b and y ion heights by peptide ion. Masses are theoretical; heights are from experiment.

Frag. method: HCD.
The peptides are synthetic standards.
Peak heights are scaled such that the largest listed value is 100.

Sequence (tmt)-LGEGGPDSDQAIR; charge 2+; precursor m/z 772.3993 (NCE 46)
175.119	100	y1
288.203	12	y2
343.254	34	b1
359.240	14	y3
400.276	26	b2
487.299	92	y4
529.318	37	b3
586.340	30	b4
602.326	4	y5
643.361	62	b5
689.358	42	y6
804.385	1	y7
855.441	27	b7
901.437	3	y8
942.473	4	b8
958.459	3	y9
1015.480	8	y10
1057.500	20	b9
1185.558	3	b10
1201.544	4	y12

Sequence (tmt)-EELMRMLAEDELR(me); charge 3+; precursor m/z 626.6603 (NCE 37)
189.135	71	y1
302.219	98	y2
359.213	12	b1
431.261	48	y3
444.744	26	b5^2
488.255	28	b2
510.264	4	b6^2
546.288	16	y4
566.806	7	b7^2
573.800	2	y9^2
601.339	40	b3
602.325	19	b8^2
639.321	4	y10^2
666.846	13	b9^2
675.331	18	y5
695.863	11	y11^2
724.360	100	b10^2
732.380	11	b4
746.368	38	y6
760.384	11	y12^2
788.881	64	b11^2
845.423	11	b12^2
859.452	18	y7
990.492	15	y8

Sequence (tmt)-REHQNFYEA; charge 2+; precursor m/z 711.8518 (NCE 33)
219.098	2	y2
382.161	4	y3
386.271	6	b1
390.719	8	b4^2
447.741	37	b5^2
515.314	8	b2
521.275	70	b6^2
602.807	64	b7^2
652.373	10	b3
667.328	100	b8^2
780.431	4	b4
894.474	6	b5
908.390	5	y7
1041.543	6	b6
1204.606	2	b7

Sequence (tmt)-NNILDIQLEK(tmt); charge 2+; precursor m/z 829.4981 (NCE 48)
344.213	62	b1
376.276	39	y1
458.256	100	b2
505.318	15	y2
544.332	2	y7^2
571.340	33	b3
618.402	12	y3
684.424	14	b4
746.461	4	y4
799.451	65	b5
859.545	6	y5
912.535	6	b6
974.572	2	y6
1040.594	3	b7
1087.656	1	y7

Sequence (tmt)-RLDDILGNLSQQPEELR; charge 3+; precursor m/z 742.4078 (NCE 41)
175.119	23	y1
193.639	3	b1^2
288.203	30	y2
307.695	28	b3^2
322.174	3	y5^2
365.208	100	b4^2
386.271	4	b1
417.246	10	y3
421.750	11	b5^2
478.292	8	b6^2
506.803	11	b7^2
546.288	4	y4
563.825	23	b8^2
614.382	7	b3
620.367	3	b9^2
643.341	28	y5
663.883	2	b10^2
729.409	21	b4
771.400	4	y6
842.493	4	b5
899.458	4	y7
955.577	1	b6
986.490	9	y8
1012.599	3	b7
1126.642	6	b8
1270.639	2	y11

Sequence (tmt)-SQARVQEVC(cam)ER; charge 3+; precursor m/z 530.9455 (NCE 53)
175.119	100	y1
304.162	15	y2
317.202	31	b1
336.703	18	b4^2
386.237	5	b5^2
445.261	62	b2
450.267	16	b6^2
464.192	16	y3
514.788	24	b7^2
516.298	29	b3
563.261	29	y4
692.303	11	y5
820.362	13	y6
919.430	11	y7